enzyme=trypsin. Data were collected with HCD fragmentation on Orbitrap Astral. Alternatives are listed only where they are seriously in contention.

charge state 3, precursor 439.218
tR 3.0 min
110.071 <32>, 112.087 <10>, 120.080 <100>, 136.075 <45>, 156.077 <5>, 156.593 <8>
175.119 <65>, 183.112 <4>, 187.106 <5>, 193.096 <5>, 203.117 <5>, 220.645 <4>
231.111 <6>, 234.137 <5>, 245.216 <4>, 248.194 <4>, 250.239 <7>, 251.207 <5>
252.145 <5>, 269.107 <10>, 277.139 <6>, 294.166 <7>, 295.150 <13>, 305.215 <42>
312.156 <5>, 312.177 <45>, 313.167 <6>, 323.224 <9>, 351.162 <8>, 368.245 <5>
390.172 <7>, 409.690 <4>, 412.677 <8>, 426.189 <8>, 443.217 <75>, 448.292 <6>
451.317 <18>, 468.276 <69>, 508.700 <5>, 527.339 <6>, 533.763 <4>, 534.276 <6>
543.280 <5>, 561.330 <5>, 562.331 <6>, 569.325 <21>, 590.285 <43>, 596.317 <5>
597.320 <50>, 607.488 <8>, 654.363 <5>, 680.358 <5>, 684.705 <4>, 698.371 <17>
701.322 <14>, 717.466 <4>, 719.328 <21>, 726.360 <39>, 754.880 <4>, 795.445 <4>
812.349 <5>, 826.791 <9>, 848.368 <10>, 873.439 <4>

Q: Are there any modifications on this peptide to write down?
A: Yes, list a TMTpro tag on the N-terminus.

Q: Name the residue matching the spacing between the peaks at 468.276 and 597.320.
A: It works out to 129.044, which fits glutamate (E) (residue mass 129.043).

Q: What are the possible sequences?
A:
- (tmtpro)-YEEFMHR | confident

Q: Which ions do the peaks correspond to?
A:
y1: 175.119
y2: 312.177
y2²⁺: 156.593
y3: 443.217
y4: 590.285
y5: 719.328
y6: 848.368
b1: 468.276
b2: 597.320
b3: 726.360
y2-H2O: 294.166
y2-NH3: 295.150
y3-NH3: 426.189
y5-H2O: 701.322
y5-H2O²⁺: 351.162
a2: 569.325
a3: 698.371
internal-MH: 269.107
H immonium: 110.071
R-NH3 immonium: 112.087
F immonium: 120.080
Y immonium: 136.075
intact tag: 305.215

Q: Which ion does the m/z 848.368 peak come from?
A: m/z 848.368 is y6: the last 6 residues (EEFMHR), charge 1+.

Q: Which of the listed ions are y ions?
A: y1, y2, y3, y4, y5 and y6.

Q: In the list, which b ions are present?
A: b1, b2 and b3.